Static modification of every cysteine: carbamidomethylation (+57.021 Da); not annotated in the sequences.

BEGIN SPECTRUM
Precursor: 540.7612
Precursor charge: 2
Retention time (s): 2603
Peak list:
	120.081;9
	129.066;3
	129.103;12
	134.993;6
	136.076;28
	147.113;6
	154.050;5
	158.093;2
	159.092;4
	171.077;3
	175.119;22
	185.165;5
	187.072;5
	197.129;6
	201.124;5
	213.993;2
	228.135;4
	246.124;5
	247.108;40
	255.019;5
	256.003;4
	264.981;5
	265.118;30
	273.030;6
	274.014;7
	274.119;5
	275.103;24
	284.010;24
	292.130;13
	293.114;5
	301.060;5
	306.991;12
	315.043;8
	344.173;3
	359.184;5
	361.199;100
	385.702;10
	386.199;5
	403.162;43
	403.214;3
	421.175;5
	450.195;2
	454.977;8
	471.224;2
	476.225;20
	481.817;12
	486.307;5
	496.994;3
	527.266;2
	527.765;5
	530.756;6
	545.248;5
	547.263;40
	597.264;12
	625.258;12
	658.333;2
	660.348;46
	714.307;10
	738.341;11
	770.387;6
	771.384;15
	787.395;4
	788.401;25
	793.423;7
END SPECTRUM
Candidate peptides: {"Q(+0.98)YQLADWR": "98%"}
Monoisotopic mass: 1079.5036 Da
Precursor mass error: +3.9 ppm
Cleavages seen: 6 of 7
Taxon: Homo sapiens
Measured neutral mass: 1079.508 Da
Residues whose order the peaks leave open: Q1-Y2
Fragment matches:
y1: 175.119
y2: 361.199
y3: 476.225
y4: 547.263
y5: 660.348
y6: 788.401
b2: 293.114
b3: 421.175
y1-NH3: 158.093
y2-NH3: 344.173
y6-NH3: 771.384
y6-H2O^2+: 385.702
b2-H2O: 275.103
b3-H2O: 403.162
a2: 265.118
int AD: 187.072
int YQ: 292.130
imm. Y: 136.076
imm. W: 159.092

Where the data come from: Sample species: Homo sapiens. Proteolysis was carried out with trypsin. Peptide fragmentation: HCD.